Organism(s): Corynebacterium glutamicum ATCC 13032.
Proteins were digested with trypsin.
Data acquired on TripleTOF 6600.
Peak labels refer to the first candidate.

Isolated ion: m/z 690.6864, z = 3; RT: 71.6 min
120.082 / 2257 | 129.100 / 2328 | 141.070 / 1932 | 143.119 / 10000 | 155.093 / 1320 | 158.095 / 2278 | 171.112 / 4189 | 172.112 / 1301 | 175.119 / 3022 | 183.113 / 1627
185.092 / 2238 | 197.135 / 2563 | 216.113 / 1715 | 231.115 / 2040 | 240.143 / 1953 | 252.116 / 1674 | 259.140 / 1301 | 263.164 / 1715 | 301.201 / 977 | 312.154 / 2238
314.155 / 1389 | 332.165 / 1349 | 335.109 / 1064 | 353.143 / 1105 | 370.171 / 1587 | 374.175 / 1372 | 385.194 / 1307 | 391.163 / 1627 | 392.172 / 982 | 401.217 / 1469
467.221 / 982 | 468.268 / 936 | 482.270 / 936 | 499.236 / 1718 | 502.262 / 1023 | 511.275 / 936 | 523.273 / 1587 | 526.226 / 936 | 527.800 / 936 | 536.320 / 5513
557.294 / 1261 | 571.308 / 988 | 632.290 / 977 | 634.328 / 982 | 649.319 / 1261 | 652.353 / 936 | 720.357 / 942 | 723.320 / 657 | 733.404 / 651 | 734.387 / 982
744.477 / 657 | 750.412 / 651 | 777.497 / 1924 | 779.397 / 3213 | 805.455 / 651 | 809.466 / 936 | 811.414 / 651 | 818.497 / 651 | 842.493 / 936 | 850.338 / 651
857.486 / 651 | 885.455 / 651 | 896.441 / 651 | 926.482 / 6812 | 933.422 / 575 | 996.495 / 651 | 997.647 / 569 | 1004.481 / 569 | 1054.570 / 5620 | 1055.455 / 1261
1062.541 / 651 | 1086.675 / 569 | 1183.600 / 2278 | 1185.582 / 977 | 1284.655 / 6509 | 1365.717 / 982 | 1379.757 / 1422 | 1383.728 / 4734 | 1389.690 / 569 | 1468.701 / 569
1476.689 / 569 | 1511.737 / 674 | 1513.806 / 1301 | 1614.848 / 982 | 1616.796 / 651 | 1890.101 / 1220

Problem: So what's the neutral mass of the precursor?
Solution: From (m/z − 1.00728) × 3 we get 2069.037 Da.

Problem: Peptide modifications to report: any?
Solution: Nope.

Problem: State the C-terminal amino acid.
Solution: Arginine, symbol R.

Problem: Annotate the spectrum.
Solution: imm F 120.08, a2 143.12, y1-17 158.10, b2 171.11, y1 175.12, y2-17 259.14, internal FQD 391.16, y4 536.32, y5-17 634.33, y6 779.40, y7 926.48, y8 1054.57, y9 1183.60, y10 1284.66, y11-18 1365.72, y11 1383.73

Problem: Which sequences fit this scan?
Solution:
* AVANTTEVTEKFQDFITR | 0.99

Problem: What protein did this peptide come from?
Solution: Uncharacterized ACR, homolog of gamma-carboxymuconolactone decarboxylase subunit (Cgl2395, Q8NN18), residues 23 to 40.

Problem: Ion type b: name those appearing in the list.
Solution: b2.

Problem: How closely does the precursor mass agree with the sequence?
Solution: The calculated m/z is 690.6883, so the error is -2.7 ppm.